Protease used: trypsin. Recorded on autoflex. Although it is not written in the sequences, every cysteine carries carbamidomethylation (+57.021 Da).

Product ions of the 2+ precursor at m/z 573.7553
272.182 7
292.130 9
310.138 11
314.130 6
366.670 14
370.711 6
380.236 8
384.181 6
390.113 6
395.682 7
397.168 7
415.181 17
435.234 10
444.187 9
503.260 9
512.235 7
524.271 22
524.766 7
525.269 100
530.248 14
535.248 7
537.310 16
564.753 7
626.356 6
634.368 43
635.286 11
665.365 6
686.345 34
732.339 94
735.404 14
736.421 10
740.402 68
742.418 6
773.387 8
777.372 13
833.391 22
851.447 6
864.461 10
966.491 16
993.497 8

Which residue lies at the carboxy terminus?
R = arginine.

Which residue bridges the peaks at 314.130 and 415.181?
Measured gap 101.051 versus residue mass 101.048: a match to threonine (T).

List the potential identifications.
SPETPPVS(+79.97)PR
Estimated confidence: 0.99
Other contenders: none in contention

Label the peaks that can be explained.
y5 at 635.286, y6 at 732.339, y6++ at 366.670, y7 at 833.391, y9++ at 530.248, b3 at 314.130, b4 at 415.181, b5 at 512.235, y5-H3PO4 at 537.310, y6-H3PO4 at 634.368, y7-H3PO4 at 735.404, y8-H3PO4 at 864.461, b4-H2O at 397.168, b8-H3PO4 at 777.372, parent-H3PO4++ at 524.766, parent-H2O++ at 564.753

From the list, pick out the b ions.
b3, b4 and b5.